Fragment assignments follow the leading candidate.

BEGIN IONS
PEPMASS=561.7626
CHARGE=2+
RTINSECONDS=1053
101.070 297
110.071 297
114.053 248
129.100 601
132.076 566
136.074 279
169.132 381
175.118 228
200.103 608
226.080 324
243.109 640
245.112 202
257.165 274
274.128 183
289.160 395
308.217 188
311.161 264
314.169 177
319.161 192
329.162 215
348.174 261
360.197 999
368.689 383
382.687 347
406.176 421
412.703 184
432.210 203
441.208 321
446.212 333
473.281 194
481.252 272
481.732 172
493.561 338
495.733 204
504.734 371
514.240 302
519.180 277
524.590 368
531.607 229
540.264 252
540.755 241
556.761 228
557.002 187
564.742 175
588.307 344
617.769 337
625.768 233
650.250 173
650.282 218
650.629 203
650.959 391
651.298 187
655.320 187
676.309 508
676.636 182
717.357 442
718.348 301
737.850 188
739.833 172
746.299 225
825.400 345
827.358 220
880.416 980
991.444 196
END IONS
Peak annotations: 175.118 y1+; 289.160 y2+; 360.197 y3+; 473.281 y4+; 588.307 y5+; 717.357 y6+; 880.416 y7+; 504.734 y8++; 243.109 b2+; 406.176 b3+; 650.250 b5+; 991.444 y8-NH3+; 495.733 y8-H2O++; 226.080 b2-NH3+; 746.299 b6-NH3+; 101.070 imm(Q); 136.074 imm(Y)
Interpretation: [+43.0058]-AQYEDIANR
Chance of being right: 0.90
Mods: carbamylation on the N-terminus
Chemical formula: C46H71N15O18
Calculated monoisotopic mass: 1121.5102 Da
Bond coverage: 8 of 8
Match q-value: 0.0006
Residues whose order the peaks leave open: none

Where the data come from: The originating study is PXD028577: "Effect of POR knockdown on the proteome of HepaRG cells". The sample was sourced from Homo sapiens. Sample details: strain: HepaRG; material: differentiated HepaRG cells. The protein sample was treated with trypsin for digestion. Note that the instrument was 6550 iFunnel Q-TOF LC/MS.